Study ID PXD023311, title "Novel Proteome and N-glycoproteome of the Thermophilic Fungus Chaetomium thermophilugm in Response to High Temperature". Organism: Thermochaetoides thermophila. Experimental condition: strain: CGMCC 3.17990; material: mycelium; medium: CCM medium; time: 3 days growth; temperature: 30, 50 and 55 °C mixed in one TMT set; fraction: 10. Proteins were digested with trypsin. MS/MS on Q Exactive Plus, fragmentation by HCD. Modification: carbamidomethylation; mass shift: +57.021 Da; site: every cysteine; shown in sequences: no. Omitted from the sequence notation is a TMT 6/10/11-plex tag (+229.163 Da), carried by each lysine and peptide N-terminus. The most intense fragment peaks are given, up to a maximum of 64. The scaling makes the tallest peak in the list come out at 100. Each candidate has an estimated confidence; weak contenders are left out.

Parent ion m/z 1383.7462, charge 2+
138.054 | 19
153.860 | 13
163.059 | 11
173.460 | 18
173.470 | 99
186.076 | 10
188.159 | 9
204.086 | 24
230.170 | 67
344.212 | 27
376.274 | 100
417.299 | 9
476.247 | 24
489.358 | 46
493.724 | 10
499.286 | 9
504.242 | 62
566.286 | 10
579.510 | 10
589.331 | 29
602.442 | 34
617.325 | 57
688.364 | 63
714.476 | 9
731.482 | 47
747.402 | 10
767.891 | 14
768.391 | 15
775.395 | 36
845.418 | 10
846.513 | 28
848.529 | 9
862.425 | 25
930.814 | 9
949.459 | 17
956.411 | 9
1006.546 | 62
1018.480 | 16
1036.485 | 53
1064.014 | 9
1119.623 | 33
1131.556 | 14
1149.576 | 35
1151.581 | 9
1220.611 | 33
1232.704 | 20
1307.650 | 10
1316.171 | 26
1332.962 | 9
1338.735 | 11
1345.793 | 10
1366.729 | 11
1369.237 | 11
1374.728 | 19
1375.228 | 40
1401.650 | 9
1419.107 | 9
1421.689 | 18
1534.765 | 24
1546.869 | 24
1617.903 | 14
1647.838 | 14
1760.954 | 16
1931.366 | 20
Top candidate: NCIASSSSIASNLLLCDELLK (confidence 0.99)
Molecular formula: C112[13C]8H206N28[15N]2O39S2
Cleavages seen: 20 of 20
Observed mass: 2765.478 Da
Peak assignments: 230.170: tag ion, 344.212: b1, 376.274: y1, 476.247: a2, 489.358: y2, 504.242: b2, 589.331: a3, 602.442: y3, 617.325: b3, 688.364: b4, 731.482: y4, 747.402: a5, 775.395: b5, 846.513: y5, 862.425: b6, 949.459: b7, 1006.546: y6, 1018.480: b8-18, 1036.485: b8, 1119.623: y7, 1131.556: b9-18, 1149.576: b9, 1220.611: b10, 1232.704: y8, 1307.650: b11, 1345.793: y9, 1374.728: precursor-18(2+), 1375.228: precursor-17(2+), 1421.689: b12, 1534.765: b13, 1546.869: y11, 1617.903: y12, 1647.838: b14